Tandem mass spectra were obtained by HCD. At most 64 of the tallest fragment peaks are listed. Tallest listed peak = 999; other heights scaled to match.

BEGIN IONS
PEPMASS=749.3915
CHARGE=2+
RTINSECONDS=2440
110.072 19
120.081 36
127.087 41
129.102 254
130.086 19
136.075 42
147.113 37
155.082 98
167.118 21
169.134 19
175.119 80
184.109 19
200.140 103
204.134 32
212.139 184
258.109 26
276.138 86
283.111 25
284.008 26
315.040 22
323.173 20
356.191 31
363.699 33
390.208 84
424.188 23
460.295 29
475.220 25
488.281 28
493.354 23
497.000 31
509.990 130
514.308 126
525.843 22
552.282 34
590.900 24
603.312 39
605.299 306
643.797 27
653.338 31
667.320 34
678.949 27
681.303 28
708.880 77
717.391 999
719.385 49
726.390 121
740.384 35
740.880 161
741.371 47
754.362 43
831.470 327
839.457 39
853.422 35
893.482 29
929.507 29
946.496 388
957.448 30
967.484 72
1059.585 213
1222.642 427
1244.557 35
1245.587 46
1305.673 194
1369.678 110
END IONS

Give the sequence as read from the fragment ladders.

The neutral mass calculated from the precursor m/z 749.3915 and charge 2+ is 1496.768 Da.

y series | from C-terminus | start H2O + H+ (19.018):
y1 175.119: +156.101 = R
y3 390.208: +215.089 = a mass that would fit N + T, or Q + S
y5 605.299: +215.091 = a mass that would fit N + T, or Q + S
y7 831.470: +226.171 = maybe L/I + L/I
y8 946.496: +115.026 = D
y9 1059.585: +113.089 = L/I
y10 1222.642: +163.057 = Y
y11 1369.678: +147.036 = M(+15.99)
Final y -> MH+: 128.10 = K

Beginning at a proton (1.007), read the b ions from the N-terminus:
b2 276.138: +275.131 = a mass that would fit F + Q, or K + M(+15.99)
b4 552.282: +276.144 = a mass that would fit L/I + Y
b? 893.482: +341.200 = an unresolved gap

Sequence with mass gaps: KM(ox)YLD{226.171}{215.091}{215.089}R. Leu and Ile weigh the same, so both are written L.

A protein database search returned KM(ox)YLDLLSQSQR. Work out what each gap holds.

226.171: LL, 226.168 by calculation
215.091: SQ, 215.091 by calculation
215.089: SQ, 215.091 by calculation
The whole peptide comes to 1496.766 Da, against 1496.768 measured.

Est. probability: 99%
Ions assigned: immonium Y = 136.075, y1 = 175.119, b2-CH4SO = 212.139, b2 = 276.138, y3 = 390.208, int(M(ox)YL) = 424.188, b4 = 552.282, y10-NH3++ = 603.312, y5 = 605.299, prec-CH4SO++ = 717.391, prec-H2O++ = 740.384, prec-NH3++ = 740.880, y7 = 831.470, b7 = 893.482, y8 = 946.496, y9 = 1059.585, y10 = 1222.642, y11-CH4SO = 1305.673, y11 = 1369.678